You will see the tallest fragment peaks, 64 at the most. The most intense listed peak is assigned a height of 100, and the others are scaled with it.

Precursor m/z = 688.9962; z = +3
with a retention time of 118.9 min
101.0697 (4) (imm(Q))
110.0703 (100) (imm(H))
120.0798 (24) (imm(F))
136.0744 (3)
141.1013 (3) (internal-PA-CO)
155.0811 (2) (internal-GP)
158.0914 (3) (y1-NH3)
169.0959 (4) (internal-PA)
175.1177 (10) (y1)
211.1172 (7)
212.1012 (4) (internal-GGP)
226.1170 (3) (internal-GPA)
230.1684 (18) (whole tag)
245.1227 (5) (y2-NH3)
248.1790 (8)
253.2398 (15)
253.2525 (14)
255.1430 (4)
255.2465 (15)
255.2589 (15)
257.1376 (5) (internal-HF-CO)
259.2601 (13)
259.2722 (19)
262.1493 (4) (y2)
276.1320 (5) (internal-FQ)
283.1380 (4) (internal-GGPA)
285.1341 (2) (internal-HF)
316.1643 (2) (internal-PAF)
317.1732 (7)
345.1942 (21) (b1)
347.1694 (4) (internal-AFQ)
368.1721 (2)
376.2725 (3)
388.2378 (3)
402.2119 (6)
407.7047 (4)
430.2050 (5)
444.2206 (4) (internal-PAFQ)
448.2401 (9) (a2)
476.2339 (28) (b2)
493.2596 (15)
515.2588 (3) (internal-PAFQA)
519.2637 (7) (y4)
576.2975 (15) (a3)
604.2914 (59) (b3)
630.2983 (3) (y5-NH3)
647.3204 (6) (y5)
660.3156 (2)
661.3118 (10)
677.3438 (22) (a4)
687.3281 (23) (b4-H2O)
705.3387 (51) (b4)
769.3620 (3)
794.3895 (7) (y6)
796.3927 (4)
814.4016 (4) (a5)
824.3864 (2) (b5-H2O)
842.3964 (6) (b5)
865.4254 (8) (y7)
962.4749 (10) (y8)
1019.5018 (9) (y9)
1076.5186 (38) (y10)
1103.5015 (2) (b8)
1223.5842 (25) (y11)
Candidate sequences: {"[TMT6plex]-DMQTHFGGPAFQAWSR": "99%"}
Formula: C90[13C]4H134N25[15N]O25S | Intensity explained: 76% | Cleavages seen: 14 of 15 | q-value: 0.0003 | Residues whose order the peaks leave open: A13-W14

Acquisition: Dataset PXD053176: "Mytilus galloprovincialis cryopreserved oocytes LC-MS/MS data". Species sampled: Mytilus galloprovincialis. Conditions of this sample: material: oocytes; multiplexed conditions: seawater control, DMSO 1.5 M, ethylene glycol 1.5 M, each cryoprotectant with flash freezing or monitored slow freezing; fraction: 7. The protein sample was treated with trypsin for digestion. The experiment used LTQ Orbitrap Elite as its mass spectrometer.